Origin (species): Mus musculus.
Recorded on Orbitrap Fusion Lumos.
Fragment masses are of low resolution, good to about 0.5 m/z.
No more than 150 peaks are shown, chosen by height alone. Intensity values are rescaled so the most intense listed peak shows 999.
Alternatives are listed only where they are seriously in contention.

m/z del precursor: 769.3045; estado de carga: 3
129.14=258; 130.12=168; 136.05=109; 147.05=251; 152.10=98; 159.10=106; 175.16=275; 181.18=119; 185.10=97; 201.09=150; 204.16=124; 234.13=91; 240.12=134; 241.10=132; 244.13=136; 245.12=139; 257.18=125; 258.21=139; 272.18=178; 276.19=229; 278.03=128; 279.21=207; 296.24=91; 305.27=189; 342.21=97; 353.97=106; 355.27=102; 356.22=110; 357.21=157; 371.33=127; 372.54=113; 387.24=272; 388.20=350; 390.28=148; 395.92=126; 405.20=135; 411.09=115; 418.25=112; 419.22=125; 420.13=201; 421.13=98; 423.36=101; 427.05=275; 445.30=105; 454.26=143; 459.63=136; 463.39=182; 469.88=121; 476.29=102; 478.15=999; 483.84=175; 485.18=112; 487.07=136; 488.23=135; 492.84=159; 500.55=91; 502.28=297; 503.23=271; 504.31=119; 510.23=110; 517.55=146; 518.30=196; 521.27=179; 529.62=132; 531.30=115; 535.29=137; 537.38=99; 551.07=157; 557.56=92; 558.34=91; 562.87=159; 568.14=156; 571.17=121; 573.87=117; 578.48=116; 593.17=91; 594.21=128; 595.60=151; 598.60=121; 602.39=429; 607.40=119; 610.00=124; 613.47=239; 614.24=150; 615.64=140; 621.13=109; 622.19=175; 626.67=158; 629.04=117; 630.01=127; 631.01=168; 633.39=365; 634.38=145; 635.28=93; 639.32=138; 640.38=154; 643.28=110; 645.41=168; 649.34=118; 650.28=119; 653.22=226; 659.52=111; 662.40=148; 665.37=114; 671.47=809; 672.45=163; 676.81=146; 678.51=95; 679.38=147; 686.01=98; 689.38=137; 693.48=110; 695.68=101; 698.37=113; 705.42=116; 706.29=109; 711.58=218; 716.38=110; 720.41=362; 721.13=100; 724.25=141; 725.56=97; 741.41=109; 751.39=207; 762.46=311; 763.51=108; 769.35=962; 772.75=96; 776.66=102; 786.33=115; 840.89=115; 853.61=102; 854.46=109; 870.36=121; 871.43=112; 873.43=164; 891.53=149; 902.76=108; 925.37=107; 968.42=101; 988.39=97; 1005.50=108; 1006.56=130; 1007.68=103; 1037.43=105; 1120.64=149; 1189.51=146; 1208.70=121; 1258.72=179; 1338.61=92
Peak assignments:
m/z 602.39: b11-H3PO4++
m/z 633.39: y5
m/z 388.20: y3-NH3
m/z 762.46: y6
m/z 387.24: y3-H2O
m/z 129.14: y1-H2O or b2++
m/z 147.05: y1
m/z 276.19: y2
m/z 518.30: y4
m/z 873.43: y7-H2O
m/z 634.38: y5 isotope
m/z 258.21: y2-H2O
m/z 405.20: y3
m/z 371.33: b7-H3PO4++
m/z 257.18: b2
m/z 741.41: b7-H3PO4
m/z 1005.50: y8
m/z 763.51: y6 isotope
m/z 968.42: b8
m/z 1338.61: y11
Proposed peptide: KKEGS(+79.97)NDEMSDNEEDLEEK
Est. probability: 0.80
Alternative assignments: KKEGSNDEMS(+79.97)DNEEDLEEK - 0.15
Localization is not certain.
Taxon: Mus musculus
Neutral mass: 2304.892 Da